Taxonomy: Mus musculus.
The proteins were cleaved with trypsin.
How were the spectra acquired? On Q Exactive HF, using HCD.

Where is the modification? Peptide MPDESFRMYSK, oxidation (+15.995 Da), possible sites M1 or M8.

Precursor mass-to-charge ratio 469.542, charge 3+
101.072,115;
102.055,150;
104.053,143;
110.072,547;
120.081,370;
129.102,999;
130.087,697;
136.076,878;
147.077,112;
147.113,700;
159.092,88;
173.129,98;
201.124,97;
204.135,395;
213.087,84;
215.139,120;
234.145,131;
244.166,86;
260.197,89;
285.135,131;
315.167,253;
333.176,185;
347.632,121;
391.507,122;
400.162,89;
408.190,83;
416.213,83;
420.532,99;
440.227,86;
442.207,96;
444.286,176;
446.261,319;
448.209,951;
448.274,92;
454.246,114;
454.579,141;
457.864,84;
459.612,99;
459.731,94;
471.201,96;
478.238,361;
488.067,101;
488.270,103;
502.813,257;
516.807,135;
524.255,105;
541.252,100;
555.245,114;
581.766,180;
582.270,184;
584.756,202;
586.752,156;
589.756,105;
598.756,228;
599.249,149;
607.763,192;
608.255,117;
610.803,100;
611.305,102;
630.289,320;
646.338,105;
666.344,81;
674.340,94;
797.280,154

Agreement with y8++ at 524.255, y9++ at 581.766 and y10++ at 630.289 is found for M1 but not for M8. Modified at M1: M[Oxidation]PDESFRMYSK.

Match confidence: 99%
What each peak is: 147.113 y1+; 234.145 y2+; 416.213 y6++; 459.731 y7++; 524.255 y8++; 581.766 y9++; 630.289 y10++; 420.532 y10+++; 129.102 y1-H2O+; 130.087 y1-NH3+; 666.344 y5-H2O+; 448.209 precursor-CH4SO+++; 102.055 immonium E; 104.053 immonium M; 120.081 immonium F; 136.076 immonium Y; 582.270 y9++ iso1